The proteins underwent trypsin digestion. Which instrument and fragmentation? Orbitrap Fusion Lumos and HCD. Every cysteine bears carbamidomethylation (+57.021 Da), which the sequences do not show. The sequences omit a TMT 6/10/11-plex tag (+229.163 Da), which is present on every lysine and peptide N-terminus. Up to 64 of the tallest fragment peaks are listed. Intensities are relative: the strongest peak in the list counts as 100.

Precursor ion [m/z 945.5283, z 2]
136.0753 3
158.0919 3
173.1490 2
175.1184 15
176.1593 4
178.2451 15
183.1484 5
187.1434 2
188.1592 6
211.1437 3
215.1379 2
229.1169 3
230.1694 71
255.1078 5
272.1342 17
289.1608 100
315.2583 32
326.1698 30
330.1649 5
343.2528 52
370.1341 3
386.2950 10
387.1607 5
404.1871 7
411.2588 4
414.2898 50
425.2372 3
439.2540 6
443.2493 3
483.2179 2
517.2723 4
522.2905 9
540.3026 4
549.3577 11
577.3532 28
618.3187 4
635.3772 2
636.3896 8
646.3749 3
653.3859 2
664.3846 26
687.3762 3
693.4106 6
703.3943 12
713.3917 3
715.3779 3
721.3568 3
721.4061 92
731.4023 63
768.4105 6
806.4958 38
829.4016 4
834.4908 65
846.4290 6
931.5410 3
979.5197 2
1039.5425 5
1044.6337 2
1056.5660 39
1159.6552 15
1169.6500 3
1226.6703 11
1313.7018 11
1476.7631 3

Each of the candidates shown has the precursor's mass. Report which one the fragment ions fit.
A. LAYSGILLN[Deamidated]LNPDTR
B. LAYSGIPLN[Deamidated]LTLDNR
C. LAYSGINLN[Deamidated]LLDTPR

Choose B, LAYSGIPLN[Deamidated]LTLDNR.

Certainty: 0.99
Interpreted peaks: 136.08 (immonium Y); 158.09 (y1-NH3); 175.12 (y1); 183.15 (internal IP-CO); 187.14 (internal LT-CO); 211.14 (internal IP); 215.14 (internal LT); 229.12 (internal LN[Deamidated]); 230.17 (whole tag); 272.13 (y2-NH3); 289.16 (y2); 315.26 (a1); 326.17 (internal PLN[Deamidated]); 330.16 (internal N[Deamidated]LT); 343.25 (b1); 386.30 (a2); 387.16 (y3-NH3); 404.19 (y3); 414.29 (b2); 439.25 (internal IPLN[Deamidated]); 443.25 (internal LN[Deamidated]LT); 517.27 (y4); 540.30 (internal PLN[Deamidated]LT); 549.36 (a3); 577.35 (b3); 618.32 (y5); 636.39 (a4); 646.37 (b4-H2O); 653.39 (internal PLN[Deamidated]LTL); 664.38 (b4); 693.41 (a5); 703.39 (b5-H2O); 713.39 (y6-H2O); 721.41 (b5); 731.40 (y6); 806.50 (a6); 829.40 (y7-NH3); 834.49 (b6); 846.43 (y7); 931.54 (b7); 1039.54 (y9-NH3); 1044.63 (b8); 1056.57 (y9); 1159.66 (b9); 1169.65 (y10); 1226.67 (y11); 1313.70 (y12); 1476.76 (y13)